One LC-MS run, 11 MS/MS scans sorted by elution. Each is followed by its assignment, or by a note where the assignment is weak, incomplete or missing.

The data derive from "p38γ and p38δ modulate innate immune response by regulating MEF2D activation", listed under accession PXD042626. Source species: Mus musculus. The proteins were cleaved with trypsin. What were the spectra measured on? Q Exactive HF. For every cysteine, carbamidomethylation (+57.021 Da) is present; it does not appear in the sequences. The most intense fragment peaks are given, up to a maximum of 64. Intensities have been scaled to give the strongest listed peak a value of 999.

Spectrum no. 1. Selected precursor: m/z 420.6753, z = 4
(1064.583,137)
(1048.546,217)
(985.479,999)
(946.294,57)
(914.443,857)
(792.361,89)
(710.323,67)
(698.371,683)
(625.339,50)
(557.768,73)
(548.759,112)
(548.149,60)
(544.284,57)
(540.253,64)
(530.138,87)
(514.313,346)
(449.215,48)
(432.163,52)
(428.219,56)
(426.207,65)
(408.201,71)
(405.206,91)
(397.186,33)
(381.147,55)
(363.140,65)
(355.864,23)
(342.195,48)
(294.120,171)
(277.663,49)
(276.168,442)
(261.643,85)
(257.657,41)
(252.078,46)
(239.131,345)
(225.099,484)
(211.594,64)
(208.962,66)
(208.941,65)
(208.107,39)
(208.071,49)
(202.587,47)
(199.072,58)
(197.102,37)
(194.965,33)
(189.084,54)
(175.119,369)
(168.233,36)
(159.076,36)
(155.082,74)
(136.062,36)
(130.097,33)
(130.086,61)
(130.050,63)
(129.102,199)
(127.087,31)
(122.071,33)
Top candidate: SHS[Phospho]SSEASEHRETR, probability 75%; alternatively SHSS[Phospho]SEASEHRETR, probability 10%; alternatively SHSSS[Phospho]EASEHRETR, probability 10%
Fragment ions (first sequence): 985.479 -> y8, 914.443 -> y7, 698.371 -> y5, 225.099 -> b2, 276.168 -> y2, 175.119 -> y1, 294.120 -> b3-H3PO4, 548.759 -> y9-H2O++, 405.206 -> y3, 557.768 -> y9++, 548.149 -> b5-H2O, 544.284 -> y4-NH3, 381.147 -> b4-H3PO4, 449.215 -> y7-NH3++, 197.102 -> a2, 159.076 -> internal AS

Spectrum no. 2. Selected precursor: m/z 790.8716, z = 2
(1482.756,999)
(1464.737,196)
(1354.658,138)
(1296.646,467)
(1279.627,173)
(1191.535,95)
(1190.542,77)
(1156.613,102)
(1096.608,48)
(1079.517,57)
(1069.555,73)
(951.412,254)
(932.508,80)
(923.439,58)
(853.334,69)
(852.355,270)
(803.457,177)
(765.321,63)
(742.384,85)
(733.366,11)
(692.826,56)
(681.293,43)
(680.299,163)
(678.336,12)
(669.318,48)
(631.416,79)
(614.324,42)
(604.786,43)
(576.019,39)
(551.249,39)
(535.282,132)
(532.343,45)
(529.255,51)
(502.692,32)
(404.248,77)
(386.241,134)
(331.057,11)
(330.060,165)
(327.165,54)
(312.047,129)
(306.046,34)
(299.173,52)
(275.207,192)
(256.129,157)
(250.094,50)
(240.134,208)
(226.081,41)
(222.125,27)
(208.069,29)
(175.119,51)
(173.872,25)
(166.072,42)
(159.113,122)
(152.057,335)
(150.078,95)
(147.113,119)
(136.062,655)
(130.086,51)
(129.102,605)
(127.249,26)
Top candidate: SVS[Phospho]ASHEGDVKEKK, probability 50%; alternatively S[Phospho]VSASHEGDVKEKK, probability 50%
Fragment ions (first sequence): 129.102 -> y1-H2O, 1296.646 -> y12-H3PO4, 852.355 -> b9-H3PO4, 951.412 -> b10-H3PO4, 275.207 -> y2, 803.457 -> y7, 680.299 -> b7-H3PO4, 256.129 -> b3-H3PO4, 386.241 -> y3-H2O, 535.282 -> y9++, 159.113 -> a2, 147.113 -> y1, 1156.613 -> y10, 932.508 -> y8, 631.416 -> y5, 404.248 -> y3, 1069.555 -> y9, 1079.517 -> b11-H3PO4, 327.165 -> b4-H3PO4, 130.086 -> y1-NH3, 532.343 -> y4, 604.786 -> b12-H3PO4++, 614.324 -> y11++, 551.249 -> b6-H3PO4

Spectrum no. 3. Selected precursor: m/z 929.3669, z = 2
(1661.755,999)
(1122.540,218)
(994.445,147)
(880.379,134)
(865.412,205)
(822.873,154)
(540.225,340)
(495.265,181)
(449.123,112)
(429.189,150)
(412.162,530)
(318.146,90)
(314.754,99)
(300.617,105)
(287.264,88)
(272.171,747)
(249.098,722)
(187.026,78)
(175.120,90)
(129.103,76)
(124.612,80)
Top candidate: [Gln->pyro-Glu]-QHYQKETES[Phospho]APGS[Phospho]PR, probability 50%; alternatively [Gln->pyro-Glu]-QHYQKET[Phospho]ESAPGS[Phospho]PR, probability 40%
Fragment ions (first sequence): 272.171 -> y2, 249.098 -> b2, 412.162 -> b3, 540.225 -> b4, 495.265 -> y5-H3PO4, 429.189 -> internal HYQ, 880.379 -> parent-H3PO4++, 175.120 -> y1

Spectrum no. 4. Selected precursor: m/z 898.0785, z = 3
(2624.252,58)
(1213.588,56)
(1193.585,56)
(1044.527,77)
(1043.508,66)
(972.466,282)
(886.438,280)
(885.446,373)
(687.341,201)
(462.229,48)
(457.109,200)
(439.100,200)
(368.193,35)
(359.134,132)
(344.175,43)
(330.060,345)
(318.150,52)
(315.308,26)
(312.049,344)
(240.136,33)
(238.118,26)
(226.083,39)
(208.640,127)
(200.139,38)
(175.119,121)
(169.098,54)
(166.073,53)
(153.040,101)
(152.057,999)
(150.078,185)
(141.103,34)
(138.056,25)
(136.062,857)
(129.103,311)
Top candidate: AKPAAQSEEETATS[Phospho]PAASPTPQSAER, probability 80%; alternatively AKPAAQSEEETAT[Phospho]SPAASPTPQSAER, probability 10%
Fragment ions (first sequence): 885.446 -> y8, 972.466 -> y9, 687.341 -> y6, 175.119 -> y1, 1043.508 -> y10, 1213.588 -> b12, 1193.585 -> y12-H2O, 462.229 -> y4, 344.175 -> y6++, 200.139 -> b2, 368.193 -> internal PAAQ, 240.136 -> internal PAA

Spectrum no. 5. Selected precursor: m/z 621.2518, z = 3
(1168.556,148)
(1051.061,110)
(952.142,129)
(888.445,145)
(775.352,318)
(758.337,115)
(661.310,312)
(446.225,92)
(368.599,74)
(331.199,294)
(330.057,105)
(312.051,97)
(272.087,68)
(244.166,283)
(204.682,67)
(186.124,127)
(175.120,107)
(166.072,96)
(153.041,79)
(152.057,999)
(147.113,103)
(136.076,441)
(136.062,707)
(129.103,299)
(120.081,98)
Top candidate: SASS[Phospho]DTSEELNSQDSPK, probability 20%; alternatively S[Phospho]ASSDTSEELNSQDSPK, probability 20%; alternatively SASSDTS[Phospho]EELNSQDSPK, probability 20%; alternatively SAS[Phospho]SDTSEELNSQDSPK, probability 20%
Fragment ions (first sequence): 775.352 -> y7, 661.310 -> y6, 129.103 -> y1-H2O, 331.199 -> y3, 244.166 -> y2, 888.445 -> y8, 758.337 -> y7-NH3, 147.113 -> y1, 446.225 -> y4

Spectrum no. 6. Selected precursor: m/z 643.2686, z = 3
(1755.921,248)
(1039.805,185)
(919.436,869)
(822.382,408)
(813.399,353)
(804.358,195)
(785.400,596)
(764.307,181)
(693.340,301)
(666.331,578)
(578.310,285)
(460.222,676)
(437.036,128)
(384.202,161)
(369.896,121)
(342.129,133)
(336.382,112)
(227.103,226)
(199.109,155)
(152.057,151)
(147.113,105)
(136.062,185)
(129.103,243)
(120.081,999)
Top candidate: AS[Phospho]SRVS[Phospho]GGFPEDSSKEK, probability 40%; alternatively ASS[Phospho]RVS[Phospho]GGFPEDSSKEK, probability 40%; alternatively AS[Phospho]S[Phospho]RVSGGFPEDSSKEK, probability 10%
Fragment ions (first sequence): 120.081 -> imm. F, 919.436 -> y8, 460.222 -> y8++, 822.382 -> y7, 693.340 -> y6, 578.310 -> y5, 129.103 -> y1-H2O, 227.103 -> internal PE, 764.307 -> b8-H3PO4, 384.202 -> b4-H3PO4, 199.109 -> internal PE-CO, 342.129 -> internal PED, 147.113 -> y1

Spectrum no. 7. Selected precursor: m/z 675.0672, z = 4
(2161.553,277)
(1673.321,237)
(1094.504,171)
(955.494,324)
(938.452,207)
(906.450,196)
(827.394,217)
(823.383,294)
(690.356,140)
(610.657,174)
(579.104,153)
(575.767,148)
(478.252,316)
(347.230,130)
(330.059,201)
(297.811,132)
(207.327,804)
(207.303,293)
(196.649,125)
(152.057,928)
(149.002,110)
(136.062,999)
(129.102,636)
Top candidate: KTARPNSEAPLS[Phospho]GSEDADDSNKLSK, probability 30%; alternatively KTARPNSEAPLSGS[Phospho]EDADDSNKLSK, probability 25%
Fragment ions (first sequence): 129.102 -> y1-H2O, 955.494 -> b9, 478.252 -> b9++, 906.450 -> y8, 347.230 -> y3

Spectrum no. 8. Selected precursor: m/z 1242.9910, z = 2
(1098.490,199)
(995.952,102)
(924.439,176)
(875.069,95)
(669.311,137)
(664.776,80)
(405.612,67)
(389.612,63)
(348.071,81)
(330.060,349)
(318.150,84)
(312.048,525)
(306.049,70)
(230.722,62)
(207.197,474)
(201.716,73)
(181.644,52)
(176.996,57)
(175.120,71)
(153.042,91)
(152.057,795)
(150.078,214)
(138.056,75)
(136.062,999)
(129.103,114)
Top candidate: VSTGDTSPCGT[Phospho]EDSSPASPMHER, probability 20%; alternatively VSTGDTS[Phospho]PCGTEDSSPASPMHER, probability 10%; alternatively VS[Phospho]TGDTSPCGTEDSSPASPMHER, probability 10%; alternatively VSTGDT[Phospho]SPCGTEDSSPASPMHER, probability 10%
Fragment ions (first sequence): 1098.490 -> y10, 924.439 -> y8, 669.311 -> y5, 175.120 -> y1

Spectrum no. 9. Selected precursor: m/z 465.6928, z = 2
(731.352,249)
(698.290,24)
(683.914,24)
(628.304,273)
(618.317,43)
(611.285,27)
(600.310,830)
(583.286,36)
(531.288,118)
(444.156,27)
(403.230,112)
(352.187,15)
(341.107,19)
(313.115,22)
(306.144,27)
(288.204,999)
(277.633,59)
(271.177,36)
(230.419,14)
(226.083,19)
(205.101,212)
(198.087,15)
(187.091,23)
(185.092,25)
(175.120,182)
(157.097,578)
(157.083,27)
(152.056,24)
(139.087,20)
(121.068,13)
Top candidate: TMS[Phospho]QDLR, probability 98%
Fragment ions: 288.204 -> y2, 600.310 -> y5-H3PO4, 731.352 -> y6-H3PO4, 205.101 -> a2, 175.120 -> y1, 531.288 -> y4, 403.230 -> y3, 271.177 -> y2-NH3, 698.290 -> y5

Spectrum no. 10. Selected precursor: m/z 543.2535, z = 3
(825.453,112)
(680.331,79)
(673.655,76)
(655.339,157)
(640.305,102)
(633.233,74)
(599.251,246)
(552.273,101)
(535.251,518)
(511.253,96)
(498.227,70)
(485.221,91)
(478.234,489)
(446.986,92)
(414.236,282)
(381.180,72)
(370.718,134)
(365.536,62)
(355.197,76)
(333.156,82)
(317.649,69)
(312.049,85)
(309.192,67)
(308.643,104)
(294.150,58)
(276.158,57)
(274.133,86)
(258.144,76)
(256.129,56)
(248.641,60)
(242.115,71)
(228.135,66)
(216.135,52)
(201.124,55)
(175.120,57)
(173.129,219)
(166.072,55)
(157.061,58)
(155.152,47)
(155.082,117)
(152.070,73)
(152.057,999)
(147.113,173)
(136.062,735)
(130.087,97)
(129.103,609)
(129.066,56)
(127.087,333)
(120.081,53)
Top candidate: GPSLKGDLGASS[Phospho]PSM[Oxidation]K, probability 80%; alternatively GPSLKGDLGAS[Phospho]SPSM[Oxidation]K, probability 20%
Fragment ions (first sequence): 129.103 -> y1-H2O, 478.234 -> y4, 127.087 -> a2, 414.236 -> y4-CH4SO, 147.113 -> y1, 655.339 -> b7, 155.082 -> b2, 825.453 -> b9, 130.087 -> y1-NH3, 274.133 -> y5-H3PO4++, 355.197 -> b4, 381.180 -> y3, 242.115 -> b3, 317.649 -> y6-H3PO4++, 294.150 -> y2

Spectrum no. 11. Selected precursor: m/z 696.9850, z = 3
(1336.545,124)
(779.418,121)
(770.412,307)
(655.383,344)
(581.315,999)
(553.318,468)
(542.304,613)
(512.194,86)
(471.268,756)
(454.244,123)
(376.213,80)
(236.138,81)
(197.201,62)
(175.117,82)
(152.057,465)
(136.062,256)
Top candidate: RHSSLPTES[Phospho]DEDIAPAQR, probability 85%; alternatively RHSSLPT[Phospho]ESDEDIAPAQR, probability 5%
Fragment ions (first sequence): 581.315 -> b5, 471.268 -> y4, 542.304 -> y5, 553.318 -> a5, 655.383 -> y6, 770.412 -> y7, 454.244 -> y4-NH3, 779.418 -> b7, 175.117 -> y1, 236.138 -> y4++